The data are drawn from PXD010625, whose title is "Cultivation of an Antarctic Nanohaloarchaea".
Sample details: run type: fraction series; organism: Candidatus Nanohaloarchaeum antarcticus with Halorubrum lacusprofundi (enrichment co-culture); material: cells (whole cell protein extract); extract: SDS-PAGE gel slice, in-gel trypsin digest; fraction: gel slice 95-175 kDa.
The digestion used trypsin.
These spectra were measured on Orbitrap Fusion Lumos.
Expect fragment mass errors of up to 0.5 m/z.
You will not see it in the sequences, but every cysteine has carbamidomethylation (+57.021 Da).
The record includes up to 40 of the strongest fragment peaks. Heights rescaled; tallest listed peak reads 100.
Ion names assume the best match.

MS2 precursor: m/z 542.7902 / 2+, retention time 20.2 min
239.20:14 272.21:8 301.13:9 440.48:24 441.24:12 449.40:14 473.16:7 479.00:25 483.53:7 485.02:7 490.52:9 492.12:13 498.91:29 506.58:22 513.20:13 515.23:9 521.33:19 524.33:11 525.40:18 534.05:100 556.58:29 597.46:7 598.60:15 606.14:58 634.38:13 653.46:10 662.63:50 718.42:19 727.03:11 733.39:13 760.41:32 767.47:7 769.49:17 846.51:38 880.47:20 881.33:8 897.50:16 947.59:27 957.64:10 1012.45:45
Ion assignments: 534.05 precursor-H2O^2, 846.51 y10, 947.59 y11, 239.20 b2, 449.40 y5, 733.39 y9, 634.38 y8
Interpretation: HTLVAGGTGSGK
Confidence in the match: very strong
Alternatives: none close
PTMs: none; Chemical formula: C45H77N15O16; Precursor mass error: -1.3 ppm; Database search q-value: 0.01; Observed mass: 1083.566 Da; Stretches of unproven order: A5-G7, T8-K12